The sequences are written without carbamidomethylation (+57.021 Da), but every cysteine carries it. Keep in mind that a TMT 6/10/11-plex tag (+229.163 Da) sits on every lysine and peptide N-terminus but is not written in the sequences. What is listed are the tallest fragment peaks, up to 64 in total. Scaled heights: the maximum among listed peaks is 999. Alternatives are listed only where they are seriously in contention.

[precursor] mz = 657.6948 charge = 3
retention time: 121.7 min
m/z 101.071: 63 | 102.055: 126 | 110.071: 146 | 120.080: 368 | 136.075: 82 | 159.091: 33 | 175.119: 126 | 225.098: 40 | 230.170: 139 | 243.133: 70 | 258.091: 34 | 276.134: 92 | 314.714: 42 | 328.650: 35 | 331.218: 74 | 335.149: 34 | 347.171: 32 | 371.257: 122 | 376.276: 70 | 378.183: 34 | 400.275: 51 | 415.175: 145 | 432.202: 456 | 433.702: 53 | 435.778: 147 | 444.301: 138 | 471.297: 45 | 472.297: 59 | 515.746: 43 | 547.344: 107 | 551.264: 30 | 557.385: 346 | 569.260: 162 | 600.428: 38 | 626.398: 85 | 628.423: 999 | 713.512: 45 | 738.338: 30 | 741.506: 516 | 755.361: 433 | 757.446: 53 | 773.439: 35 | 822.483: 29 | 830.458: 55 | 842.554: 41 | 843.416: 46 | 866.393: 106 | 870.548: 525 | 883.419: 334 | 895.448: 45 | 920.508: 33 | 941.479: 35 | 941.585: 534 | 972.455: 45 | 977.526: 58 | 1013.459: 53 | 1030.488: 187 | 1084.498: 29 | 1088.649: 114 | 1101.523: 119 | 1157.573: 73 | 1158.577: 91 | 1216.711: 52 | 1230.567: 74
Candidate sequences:
#1 TLLALEAFQVSHPCR | very strong, 99%
Share of listed intensity explained: 83%
Bonds covered: 14 of 14
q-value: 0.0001
From protein: maleylacetoacetate isomerase (GSTZ1, A0ABI7ZPM4)
Taxon: Felis catus
Measured neutral mass: 1970.063 Da
Fragment matches:
Q immonium	101.071
E immonium	102.055
H immonium	110.071
F immonium	120.080
y_1	175.119
SH internal	225.098
tag ion	230.170
LE internal	243.133
PC internal	258.091
FQ internal	276.134
y_5++	328.650
b_1	331.218
y_2	335.149
AFQ internal	347.171
y_6++	378.183
y_3-NH3	415.175
y_3	432.202
y_7-NH3++	433.702
b_2	444.301
y_8++	515.746
y_9++	551.264
b_3	557.385
y_4	569.260
a_4	600.428
b_4	628.423
a_5	713.512
y_6-NH3	738.338
b_5	741.506
y_6	755.361
a_6	842.554
y_7-NH3	866.393
b_6	870.548
y_7	883.419
b_7	941.585
y_8-NH3	1013.459
y_8	1030.488
y_9-NH3	1084.498
b_8	1088.649
y_9	1101.523
b_9	1216.711
y_10	1230.567

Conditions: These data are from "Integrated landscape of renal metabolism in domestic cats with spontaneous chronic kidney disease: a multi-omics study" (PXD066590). Organism of origin: Felis catus. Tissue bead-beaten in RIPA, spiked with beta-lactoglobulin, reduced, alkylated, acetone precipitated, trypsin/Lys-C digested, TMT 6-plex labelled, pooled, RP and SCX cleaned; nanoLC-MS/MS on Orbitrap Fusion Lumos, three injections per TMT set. Sample details: material: kidney medulla. Protein digestion was performed with trypsin. The measurements were made on Orbitrap Fusion Lumos.